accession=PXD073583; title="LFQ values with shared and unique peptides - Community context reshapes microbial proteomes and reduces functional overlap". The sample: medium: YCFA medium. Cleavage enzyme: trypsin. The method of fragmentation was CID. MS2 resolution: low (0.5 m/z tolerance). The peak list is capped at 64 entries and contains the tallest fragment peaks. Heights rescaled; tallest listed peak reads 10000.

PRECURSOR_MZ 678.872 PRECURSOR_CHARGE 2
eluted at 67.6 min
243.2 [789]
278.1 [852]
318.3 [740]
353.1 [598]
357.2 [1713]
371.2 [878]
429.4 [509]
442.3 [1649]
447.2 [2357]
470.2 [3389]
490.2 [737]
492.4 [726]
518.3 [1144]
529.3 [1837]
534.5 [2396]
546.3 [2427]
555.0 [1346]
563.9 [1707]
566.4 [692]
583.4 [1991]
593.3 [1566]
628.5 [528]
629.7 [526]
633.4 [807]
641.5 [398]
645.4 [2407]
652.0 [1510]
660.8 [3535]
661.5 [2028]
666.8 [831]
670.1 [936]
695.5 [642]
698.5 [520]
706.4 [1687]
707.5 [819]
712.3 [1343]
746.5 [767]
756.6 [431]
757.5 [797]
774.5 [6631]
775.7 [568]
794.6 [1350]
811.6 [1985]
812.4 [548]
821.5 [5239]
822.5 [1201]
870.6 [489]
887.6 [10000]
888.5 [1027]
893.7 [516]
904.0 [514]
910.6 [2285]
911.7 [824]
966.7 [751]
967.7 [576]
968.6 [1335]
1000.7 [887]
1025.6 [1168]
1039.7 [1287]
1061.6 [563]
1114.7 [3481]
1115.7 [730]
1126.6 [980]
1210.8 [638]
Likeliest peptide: IENIIEVVEGNK
Reliability: 99%
Mods: none; Bond coverage: 9 of 11; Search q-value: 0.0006; Source protein: Xaa-Pro aminopeptidase (SAMN02745229_03737, A0A1M6EIM7); Protein positions: 539-550; Organism: Butyrivibrio fibrisolvens; Measured neutral mass: 1355.729 Da; Order taken from the database: I1-E2, G10-N11
Labelled peaks: 887.6 y8; 774.5 y7; 1114.7 y10; 470.2 b4; 546.3 y5; 645.4 y6; 447.2 y4; 910.6 b8; 583.4 b5; 811.6 b7; 529.3 y5-NH3; 357.2 b3; 442.3 a4; 794.6 b7-NH3; 712.3 b6; 1039.7 b9; 888.5 y8+i; 670.1 prec-H2O^2; 1000.7 y9; 911.7 b8+i; 757.5 y7-NH3; 318.3 y3; 1115.7 y10+i; 566.4 b5-NH3; 695.5 b6-NH3; 1210.8 b11; 812.4 b7+i; 628.5 y6-NH3; 893.7 b8-NH3; 429.4 y4-H2O; 870.6 y8-NH3